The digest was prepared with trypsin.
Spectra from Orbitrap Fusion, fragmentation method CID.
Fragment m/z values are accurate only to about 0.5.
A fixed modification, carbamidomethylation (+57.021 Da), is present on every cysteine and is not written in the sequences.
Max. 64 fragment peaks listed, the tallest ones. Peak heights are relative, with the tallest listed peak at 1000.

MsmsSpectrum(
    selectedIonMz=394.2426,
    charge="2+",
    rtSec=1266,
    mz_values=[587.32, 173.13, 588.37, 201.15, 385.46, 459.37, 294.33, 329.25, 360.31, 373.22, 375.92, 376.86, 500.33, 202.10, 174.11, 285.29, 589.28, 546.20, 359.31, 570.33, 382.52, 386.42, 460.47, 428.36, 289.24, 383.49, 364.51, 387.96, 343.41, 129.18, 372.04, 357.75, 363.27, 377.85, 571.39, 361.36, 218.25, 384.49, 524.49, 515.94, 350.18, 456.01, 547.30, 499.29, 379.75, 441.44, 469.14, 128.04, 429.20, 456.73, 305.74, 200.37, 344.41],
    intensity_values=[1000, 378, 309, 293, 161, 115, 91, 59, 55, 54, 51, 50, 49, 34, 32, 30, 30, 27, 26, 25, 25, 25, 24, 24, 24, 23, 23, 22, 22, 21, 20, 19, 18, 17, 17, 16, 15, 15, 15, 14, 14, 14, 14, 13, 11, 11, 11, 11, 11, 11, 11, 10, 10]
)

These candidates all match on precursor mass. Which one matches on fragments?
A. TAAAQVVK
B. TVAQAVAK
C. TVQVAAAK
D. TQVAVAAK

TVQVAAAK, option C. Matched ions (b and y): 2 for A, 8 for B, 12 for C and 8 for D.

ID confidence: very strong
Matched peaks: 587.32 y6 | 173.13 a2 | 588.37 y6 iso1 | 201.15 b2 | 385.46 parent-18(2+) | 459.37 y5 | 294.33 y6(2+) | 329.25 b3 | 360.31 y4 | 460.47 y5 iso1 | 428.36 b4 | 289.24 y3 | 129.18 y1-18 | 361.36 y4 iso1